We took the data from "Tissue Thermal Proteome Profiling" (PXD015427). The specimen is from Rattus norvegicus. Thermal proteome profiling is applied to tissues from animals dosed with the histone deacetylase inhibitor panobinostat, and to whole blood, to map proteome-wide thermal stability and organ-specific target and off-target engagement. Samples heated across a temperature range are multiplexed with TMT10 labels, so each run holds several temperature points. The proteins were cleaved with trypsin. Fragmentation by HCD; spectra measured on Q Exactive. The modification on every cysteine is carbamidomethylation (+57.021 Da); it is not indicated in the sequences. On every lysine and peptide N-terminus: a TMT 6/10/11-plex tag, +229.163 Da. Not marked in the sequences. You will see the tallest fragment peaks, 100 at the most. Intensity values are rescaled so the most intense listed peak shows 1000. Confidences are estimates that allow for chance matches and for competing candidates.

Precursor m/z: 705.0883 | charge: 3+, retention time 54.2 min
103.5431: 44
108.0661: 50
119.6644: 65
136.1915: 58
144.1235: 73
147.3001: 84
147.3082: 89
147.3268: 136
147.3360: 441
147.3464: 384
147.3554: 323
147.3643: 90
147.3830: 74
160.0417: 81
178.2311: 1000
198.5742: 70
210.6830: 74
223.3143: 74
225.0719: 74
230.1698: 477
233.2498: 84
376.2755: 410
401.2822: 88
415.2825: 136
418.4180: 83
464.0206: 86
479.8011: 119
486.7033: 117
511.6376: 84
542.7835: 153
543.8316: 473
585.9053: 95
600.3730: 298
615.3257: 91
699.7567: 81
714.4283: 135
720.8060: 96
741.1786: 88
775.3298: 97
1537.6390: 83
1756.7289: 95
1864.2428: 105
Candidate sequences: {"KLEEQIIDFYK": "firm"}
Modifications: only the fixed ones; Calculated monoisotopic mass: 2112.2439 Da; Precursor error: -0.4 ppm; Intensity explained: 30%; Cleavages seen: 6 of 10; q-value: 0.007; Species: Rattus norvegicus; Measured neutral mass: 2112.243 Da; Order not fixed by the main ion series: K1-E3, I7-D8, F9-Y10
Peak labels: 230.1698 cleaved tag, 376.2755 y1, 415.2825 b3(2+), 479.8011 b4(2+), 543.8316 b5(2+), 600.3730 b6(2+), 714.4283 b8(2+)